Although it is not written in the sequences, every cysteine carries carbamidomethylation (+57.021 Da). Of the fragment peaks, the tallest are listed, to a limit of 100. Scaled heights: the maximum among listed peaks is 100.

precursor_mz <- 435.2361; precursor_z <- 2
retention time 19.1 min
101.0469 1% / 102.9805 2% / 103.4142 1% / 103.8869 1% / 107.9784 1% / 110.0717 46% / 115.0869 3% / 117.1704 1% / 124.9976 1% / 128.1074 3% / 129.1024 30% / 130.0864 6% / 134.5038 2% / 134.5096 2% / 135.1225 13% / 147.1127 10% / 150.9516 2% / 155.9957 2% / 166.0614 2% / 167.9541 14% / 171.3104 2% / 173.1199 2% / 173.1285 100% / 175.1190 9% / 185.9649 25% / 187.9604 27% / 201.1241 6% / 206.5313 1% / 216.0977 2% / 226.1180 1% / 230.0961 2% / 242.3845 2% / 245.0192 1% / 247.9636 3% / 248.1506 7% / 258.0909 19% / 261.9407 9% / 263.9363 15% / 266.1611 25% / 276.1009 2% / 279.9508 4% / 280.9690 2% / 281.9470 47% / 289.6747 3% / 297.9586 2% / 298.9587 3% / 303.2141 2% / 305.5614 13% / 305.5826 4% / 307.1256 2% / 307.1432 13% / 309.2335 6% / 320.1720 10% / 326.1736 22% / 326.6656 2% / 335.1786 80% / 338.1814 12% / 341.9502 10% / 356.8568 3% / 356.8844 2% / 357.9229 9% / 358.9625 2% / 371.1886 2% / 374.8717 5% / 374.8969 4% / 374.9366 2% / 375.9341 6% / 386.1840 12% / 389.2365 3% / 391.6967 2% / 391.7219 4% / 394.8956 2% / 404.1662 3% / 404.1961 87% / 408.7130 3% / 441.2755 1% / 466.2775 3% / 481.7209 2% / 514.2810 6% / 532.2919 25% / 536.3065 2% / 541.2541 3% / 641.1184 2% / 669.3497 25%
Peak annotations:
- 147.1127: y1 +K
- 307.1432: y2 +C
- 404.1961: y3 +P
- 532.2919: y4 +K
- 669.3497: y5 +H
- 335.1786: y5 2+
- 391.7219: y6 2+ +I
- 201.1241: b2 +SI
- 338.1814: b3 +H
- 466.2775: b4 +K
- 129.1024: y1-H2O
- 130.0864: y1-NH3
- 386.1840: y3-H2O
- 514.2810: y4-H2O
- 326.6656: y5-NH3 2+
- 320.1720: b3-H2O
- 173.1285: a2
- 230.0961: PC-CO internal
- 258.0909: PC internal
- 266.1611: HK internal
- 110.0717: imm(H)
Interpretation: SIHKPCK
How sure: 99%
Modifications: only the fixed ones | Calculated monoisotopic mass: 868.4589 Da | Bond coverage: 6 of 6 | Peptide ends: one end was not made by the enzyme | Residues whose order the peaks leave open: none

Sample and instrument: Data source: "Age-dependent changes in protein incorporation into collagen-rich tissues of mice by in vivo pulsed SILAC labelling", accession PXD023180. The biological source of the sample is Mus musculus. Sample conditions: treatment: pulsed SILAC heavy lysine diet. The digest was prepared with trypsin. The technique used to fragment the peptides was HCD.